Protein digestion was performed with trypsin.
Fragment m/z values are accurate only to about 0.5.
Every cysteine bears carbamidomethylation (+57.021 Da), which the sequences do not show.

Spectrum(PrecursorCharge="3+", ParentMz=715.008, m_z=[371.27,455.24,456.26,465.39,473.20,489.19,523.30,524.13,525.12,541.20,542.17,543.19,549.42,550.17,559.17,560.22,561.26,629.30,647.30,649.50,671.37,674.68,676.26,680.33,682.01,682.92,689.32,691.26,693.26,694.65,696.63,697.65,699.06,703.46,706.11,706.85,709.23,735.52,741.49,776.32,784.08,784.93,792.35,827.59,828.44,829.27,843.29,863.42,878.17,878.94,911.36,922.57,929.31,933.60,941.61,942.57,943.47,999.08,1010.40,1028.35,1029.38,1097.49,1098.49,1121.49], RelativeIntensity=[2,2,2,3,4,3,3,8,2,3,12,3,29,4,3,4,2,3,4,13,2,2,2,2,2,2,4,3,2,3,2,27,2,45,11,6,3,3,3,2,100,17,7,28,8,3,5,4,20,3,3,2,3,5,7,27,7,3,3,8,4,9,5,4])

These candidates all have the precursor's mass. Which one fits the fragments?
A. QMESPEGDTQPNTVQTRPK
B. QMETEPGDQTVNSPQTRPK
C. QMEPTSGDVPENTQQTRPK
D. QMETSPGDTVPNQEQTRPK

Pick D, QMETSPGDTVPNQEQTRPK. Per candidate, the matched b and y ions number 7 for A, 5 for B, 9 for C and 12 for D.

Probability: 0.99
Explained peaks: 473.20 (b4-NH3), 524.13 (b10++), 549.42 (y9++), 559.17 (b5-H2O), 560.22 (b5-NH3), 561.26 (b5-NH3 isotope), 649.50 (y11++), 703.46 (a7), 706.85 (y12++), 735.52 (y13++), 784.08 (y14++), 827.59 (y15++), 878.17 (y16++), 942.57 (y17++), 1028.35 (b10-H2O), 1029.38 (b10-H2O isotope), 1097.49 (y9), 1098.49 (y9 isotope)